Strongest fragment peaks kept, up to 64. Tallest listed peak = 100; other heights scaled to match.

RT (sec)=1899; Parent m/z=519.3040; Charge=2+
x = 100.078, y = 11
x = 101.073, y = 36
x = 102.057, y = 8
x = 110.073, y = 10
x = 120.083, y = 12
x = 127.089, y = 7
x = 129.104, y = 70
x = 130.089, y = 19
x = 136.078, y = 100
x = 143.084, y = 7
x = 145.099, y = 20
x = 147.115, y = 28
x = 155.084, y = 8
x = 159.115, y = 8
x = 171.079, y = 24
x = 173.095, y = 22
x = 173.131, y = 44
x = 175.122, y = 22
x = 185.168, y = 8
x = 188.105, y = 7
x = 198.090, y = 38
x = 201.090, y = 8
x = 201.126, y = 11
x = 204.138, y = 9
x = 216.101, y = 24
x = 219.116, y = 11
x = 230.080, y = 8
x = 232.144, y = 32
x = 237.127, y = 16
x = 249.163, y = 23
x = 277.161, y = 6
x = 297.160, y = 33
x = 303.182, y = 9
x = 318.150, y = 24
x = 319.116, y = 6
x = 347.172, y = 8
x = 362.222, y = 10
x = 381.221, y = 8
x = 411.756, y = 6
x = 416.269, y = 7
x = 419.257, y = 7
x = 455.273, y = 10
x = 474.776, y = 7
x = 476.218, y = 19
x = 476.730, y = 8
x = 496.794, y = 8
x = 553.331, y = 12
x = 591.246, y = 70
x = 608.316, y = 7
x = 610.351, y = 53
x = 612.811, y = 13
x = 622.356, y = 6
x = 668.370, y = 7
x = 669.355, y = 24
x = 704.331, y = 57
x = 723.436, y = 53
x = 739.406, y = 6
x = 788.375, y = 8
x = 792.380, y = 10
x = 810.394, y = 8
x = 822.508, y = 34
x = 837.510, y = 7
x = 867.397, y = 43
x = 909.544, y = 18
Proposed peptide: [Carbamidomethyl]-ASVLGHIQR 80%
Marked peaks: y1 at 175.12 | y2 at 303.18 | y3 at 416.27 | y4 at 553.33 | y5 at 610.35 | y6 at 723.44 | y6^2 at 362.22 | y7 at 822.51 | y7^2 at 411.76 | y8 at 909.54 | y8^2 at 455.27 | b2 at 216.10 | b2-H2O at 198.09 | b3-H2O at 297.16 | a1 at 101.07 | a2 at 188.11 | imm(H) at 110.07

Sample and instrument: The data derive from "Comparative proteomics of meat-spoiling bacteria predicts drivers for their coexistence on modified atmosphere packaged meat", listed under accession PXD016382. The sample: material: bacterial cells; medium: meat simulation medium; time: exponential growth phase. Protease: trypsin. Spectra from Q Exactive HF-X, fragmentation method HCD.